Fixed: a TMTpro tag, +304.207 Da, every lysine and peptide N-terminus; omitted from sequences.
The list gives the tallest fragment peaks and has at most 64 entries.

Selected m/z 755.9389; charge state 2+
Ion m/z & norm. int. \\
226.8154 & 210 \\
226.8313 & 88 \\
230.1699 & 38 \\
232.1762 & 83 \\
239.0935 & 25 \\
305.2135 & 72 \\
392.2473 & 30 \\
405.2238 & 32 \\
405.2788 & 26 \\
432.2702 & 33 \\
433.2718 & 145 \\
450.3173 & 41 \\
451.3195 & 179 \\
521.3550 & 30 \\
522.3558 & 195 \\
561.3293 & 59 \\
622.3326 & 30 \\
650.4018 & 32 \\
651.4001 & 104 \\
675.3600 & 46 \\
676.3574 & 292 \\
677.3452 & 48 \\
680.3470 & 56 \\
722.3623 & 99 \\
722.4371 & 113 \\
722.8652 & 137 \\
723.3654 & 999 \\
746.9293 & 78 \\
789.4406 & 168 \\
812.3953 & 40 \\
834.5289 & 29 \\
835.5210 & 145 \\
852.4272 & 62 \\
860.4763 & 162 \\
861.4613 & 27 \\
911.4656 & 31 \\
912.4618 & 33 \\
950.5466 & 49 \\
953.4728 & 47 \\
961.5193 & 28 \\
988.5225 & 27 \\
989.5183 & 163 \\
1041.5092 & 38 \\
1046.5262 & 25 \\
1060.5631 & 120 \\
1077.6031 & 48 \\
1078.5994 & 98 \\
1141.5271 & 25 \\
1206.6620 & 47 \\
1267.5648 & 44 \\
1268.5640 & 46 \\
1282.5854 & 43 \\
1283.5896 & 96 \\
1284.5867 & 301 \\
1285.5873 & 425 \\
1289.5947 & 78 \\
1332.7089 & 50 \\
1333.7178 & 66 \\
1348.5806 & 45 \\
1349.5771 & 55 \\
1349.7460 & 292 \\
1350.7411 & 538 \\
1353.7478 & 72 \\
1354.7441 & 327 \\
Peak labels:
| m/z | ion |
|---|---|
| 305.2135 | whole tag |
| 405.2788 | a1 |
| 433.2718 | b1 |
| 451.3195 | y1 |
| 522.3558 | y2 |
| 561.3293 | b2 |
| 651.4001 | y3 |
| 676.3574 | b3 |
| 722.4371 | y4 |
| 746.9293 | p-H2O++ |
| 789.4406 | b4 |
| 835.5210 | y5 |
| 860.4763 | b5 |
| 950.5466 | y6 |
| 961.5193 | a6 |
| 989.5183 | b6 |
| 1060.5631 | b7 |
| 1078.5994 | y7 |
Rank 1: QQDLAEAK
P(correct): 99%
Calculated mass: 1509.8648 Da
Precursor mass error: -1.0 ppm
Order taken from the database: none

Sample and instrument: For digestion, trypsin was used. Analysis was carried out on Orbitrap Fusion Lumos.